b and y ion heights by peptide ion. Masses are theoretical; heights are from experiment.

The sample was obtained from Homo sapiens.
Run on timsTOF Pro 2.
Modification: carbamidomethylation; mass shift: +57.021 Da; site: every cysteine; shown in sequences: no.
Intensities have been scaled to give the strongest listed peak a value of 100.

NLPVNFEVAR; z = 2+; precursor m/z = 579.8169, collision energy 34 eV
[228.13,96] [b2+] [345.22,94] [y3+] [474.27,86] [y4+] [621.34,64] [y5+] [735.38,100] [y6+]
[834.45,36] [y7+] [931.50,91] [y8+]

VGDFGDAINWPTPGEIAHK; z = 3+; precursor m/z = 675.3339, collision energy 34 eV
[284.17,38] [y2+] [376.21,37] [y7++] [468.29,33] [y4+] [597.34,100] [y5+] [662.28,44] [b7+]
[751.41,26] [y7+] [775.36,25] [b8+] [949.51,13] [y9+] [962.96,56] [y18++] [1075.48,30] [b10+]
[1249.63,43] [y11+]

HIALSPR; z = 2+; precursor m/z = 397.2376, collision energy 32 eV
[251.15,77] [b2+] [272.17,84] [y2+] [359.20,100] [y3+] [543.32,66] [y5+] [656.41,55] [y6+]

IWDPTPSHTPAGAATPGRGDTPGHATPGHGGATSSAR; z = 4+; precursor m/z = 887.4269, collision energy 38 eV
[415.20,62] [b3+] [499.24,53] [y11++] [613.30,6] [b5+] [649.33,41] [y7+] [706.35,51] [y8+]
[781.38,42] [y17++] [843.41,25] [y9+] [997.48,37] [y11+] [1035.49,31] [b9+] [1098.53,19] [y12+]
[1189.57,100] [b24++] [1256.61,55] [y28++] [1275.61,35] [b26++]

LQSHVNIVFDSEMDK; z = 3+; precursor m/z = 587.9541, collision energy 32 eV
[522.22,100] [y4+] [565.31,46] [b5+] [609.25,86] [y5+] [679.35,61] [b6+] [724.28,71] [y6+]
[792.44,82] [b7+] [871.35,48] [y7+] [970.42,76] [y8+] [1083.50,27] [y9+]